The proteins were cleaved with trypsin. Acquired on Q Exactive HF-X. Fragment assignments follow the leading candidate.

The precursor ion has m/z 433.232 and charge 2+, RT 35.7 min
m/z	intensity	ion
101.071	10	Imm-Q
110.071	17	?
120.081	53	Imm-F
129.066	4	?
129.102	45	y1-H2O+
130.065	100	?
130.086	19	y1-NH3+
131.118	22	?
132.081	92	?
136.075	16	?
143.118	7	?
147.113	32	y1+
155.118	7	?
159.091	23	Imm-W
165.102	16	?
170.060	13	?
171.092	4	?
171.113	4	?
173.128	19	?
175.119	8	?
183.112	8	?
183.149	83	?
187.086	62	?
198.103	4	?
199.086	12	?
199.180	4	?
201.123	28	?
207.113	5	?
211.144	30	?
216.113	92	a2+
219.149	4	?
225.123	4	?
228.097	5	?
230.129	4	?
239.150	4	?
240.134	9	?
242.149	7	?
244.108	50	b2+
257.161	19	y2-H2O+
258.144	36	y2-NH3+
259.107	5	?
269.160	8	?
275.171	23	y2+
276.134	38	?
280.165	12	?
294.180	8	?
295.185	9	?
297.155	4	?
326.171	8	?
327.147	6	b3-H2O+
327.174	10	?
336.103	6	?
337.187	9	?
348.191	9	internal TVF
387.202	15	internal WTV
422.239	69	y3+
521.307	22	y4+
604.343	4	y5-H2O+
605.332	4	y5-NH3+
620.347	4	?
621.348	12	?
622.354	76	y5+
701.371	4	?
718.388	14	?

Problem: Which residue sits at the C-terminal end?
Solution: Lysine, symbol K.

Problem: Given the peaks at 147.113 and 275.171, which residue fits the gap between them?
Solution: The distance between the peaks is 128.058, which fits the residue mass of glutamine (Q), 128.059.

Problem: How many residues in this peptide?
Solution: Residue count: 7.

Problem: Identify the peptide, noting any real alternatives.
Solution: GWTVFQK [0.99]

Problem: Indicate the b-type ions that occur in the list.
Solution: b2.